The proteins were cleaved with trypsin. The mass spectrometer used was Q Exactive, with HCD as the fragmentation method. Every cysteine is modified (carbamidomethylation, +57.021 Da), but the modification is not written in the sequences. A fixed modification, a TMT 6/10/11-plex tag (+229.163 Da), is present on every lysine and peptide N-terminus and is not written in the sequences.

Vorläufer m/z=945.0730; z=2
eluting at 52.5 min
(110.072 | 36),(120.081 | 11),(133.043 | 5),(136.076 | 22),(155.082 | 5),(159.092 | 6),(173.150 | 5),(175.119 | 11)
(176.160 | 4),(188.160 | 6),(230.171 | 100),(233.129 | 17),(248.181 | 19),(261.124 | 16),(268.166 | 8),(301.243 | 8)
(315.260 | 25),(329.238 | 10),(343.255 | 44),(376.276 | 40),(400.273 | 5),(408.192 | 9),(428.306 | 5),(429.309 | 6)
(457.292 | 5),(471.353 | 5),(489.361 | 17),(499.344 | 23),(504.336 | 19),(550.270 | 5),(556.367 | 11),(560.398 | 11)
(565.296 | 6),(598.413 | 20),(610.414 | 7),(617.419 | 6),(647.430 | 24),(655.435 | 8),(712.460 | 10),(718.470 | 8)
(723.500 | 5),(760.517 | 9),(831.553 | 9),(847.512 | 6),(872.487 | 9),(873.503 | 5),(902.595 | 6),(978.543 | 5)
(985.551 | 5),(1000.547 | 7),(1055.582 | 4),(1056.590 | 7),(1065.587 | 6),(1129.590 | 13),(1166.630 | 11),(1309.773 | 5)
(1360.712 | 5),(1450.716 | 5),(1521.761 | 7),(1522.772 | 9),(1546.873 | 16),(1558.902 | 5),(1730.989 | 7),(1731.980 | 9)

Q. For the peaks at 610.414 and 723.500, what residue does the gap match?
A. Between the peaks lies a gap of 113.086, matching leucine or isoleucine (L/I), for which the residue mass is 113.084.

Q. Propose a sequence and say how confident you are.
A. LPGLITSMETIGAK
Assignment confidence: 90%

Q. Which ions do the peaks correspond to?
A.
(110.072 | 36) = unassigned,(120.081 | 11) = unassigned,(133.043 | 5) = unassigned,(136.076 | 22) = unassigned,(155.082 | 5) = unassigned,(159.092 | 6) = unassigned,(173.150 | 5) = unassigned,(175.119 | 11) = unassigned
(176.160 | 4) = unassigned,(188.160 | 6) = unassigned,(230.171 | 100) = intact tag,(233.129 | 17) = unassigned,(248.181 | 19) = unassigned,(261.124 | 16) = unassigned,(268.166 | 8) = int(PGL),(301.243 | 8) = unassigned
(315.260 | 25) = a1,(329.238 | 10) = unassigned,(343.255 | 44) = b1,(376.276 | 40) = y1,(400.273 | 5) = unassigned,(408.192 | 9) = unassigned,(428.306 | 5) = unassigned,(429.309 | 6) = unassigned
(457.292 | 5) = unassigned,(471.353 | 5) = unassigned,(489.361 | 17) = unassigned,(499.344 | 23) = unassigned,(504.336 | 19) = y3,(550.270 | 5) = unassigned,(556.367 | 11) = unassigned,(560.398 | 11) = unassigned
(565.296 | 6) = unassigned,(598.413 | 20) = unassigned,(610.414 | 7) = b4,(617.419 | 6) = y4,(647.430 | 24) = unassigned,(655.435 | 8) = unassigned,(712.460 | 10) = unassigned,(718.470 | 8) = y5
(723.500 | 5) = b5,(760.517 | 9) = unassigned,(831.553 | 9) = unassigned,(847.512 | 6) = y6,(872.487 | 9) = unassigned,(873.503 | 5) = unassigned,(902.595 | 6) = unassigned,(978.543 | 5) = y7
(985.551 | 5) = unassigned,(1000.547 | 7) = unassigned,(1055.582 | 4) = unassigned,(1056.590 | 7) = unassigned,(1065.587 | 6) = y8,(1129.590 | 13) = unassigned,(1166.630 | 11) = y9,(1309.773 | 5) = unassigned
(1360.712 | 5) = unassigned,(1450.716 | 5) = unassigned,(1521.761 | 7) = unassigned,(1522.772 | 9) = unassigned,(1546.873 | 16) = y13,(1558.902 | 5) = unassigned,(1730.989 | 7) = unassigned,(1731.980 | 9) = unassigned

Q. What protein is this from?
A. Exocyst complex component 7 (EXOC7, Q9UPT5), residues 461 to 474.